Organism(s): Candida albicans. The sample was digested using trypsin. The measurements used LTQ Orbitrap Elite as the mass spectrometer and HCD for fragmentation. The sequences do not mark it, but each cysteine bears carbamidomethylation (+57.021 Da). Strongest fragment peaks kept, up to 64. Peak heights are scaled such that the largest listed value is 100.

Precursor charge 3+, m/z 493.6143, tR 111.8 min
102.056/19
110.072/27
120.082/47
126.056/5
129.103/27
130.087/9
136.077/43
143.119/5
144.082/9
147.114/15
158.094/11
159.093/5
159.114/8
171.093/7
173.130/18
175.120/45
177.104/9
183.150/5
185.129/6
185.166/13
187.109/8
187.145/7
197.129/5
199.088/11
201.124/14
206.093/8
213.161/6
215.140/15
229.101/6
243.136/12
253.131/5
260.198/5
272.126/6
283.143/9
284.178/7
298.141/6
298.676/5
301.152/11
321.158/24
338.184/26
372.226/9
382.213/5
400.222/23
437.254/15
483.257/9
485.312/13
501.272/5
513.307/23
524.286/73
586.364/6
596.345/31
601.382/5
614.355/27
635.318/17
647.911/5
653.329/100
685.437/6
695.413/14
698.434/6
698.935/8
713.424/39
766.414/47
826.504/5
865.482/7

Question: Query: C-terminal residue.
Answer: Arginine, symbol R.

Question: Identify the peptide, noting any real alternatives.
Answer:
1. KGDVITVIESVYR 0.99

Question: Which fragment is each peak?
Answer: 102.056: E immonium; 136.077: Y immonium; 158.094: y1-NH3; 159.114: internal-SV-CO; 173.130: internal-TV-CO; 175.120: y1; 185.166: internal-VI-CO; 187.109: internal-SV; 187.145: internal-IT-CO; 197.129: internal-IT-H2O; 201.124: internal-TV; 213.161: internal-VI; 215.140: internal-IT; 243.136: internal-IE; 272.126: internal-GDV; 283.143: b3-H2O; 298.676: b6-H2O++; 301.152: b3; 321.158: y2-NH3; 338.184: y2; 372.226: a4; 382.213: b4-H2O; 400.222: b4; 437.254: y3; 485.312: a5; 513.307: b5; 524.286: y4; 596.345: b6-H2O; 614.355: b6; 635.318: y5-H2O; 653.329: y5; 695.413: b7-H2O; 713.424: b7; 766.414: y6; 826.504: b8; 865.482: y7

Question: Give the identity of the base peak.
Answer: The ion at m/z 653.329 is y5, corresponding to the last 5 residues (ESVYR), charge 1+.

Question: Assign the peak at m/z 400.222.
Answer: mz=400.222; ion=b4; description=the first 4 residues (KGDV), charge 1+

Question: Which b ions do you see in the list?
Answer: b3, b4, b5, b6, b7 and b8.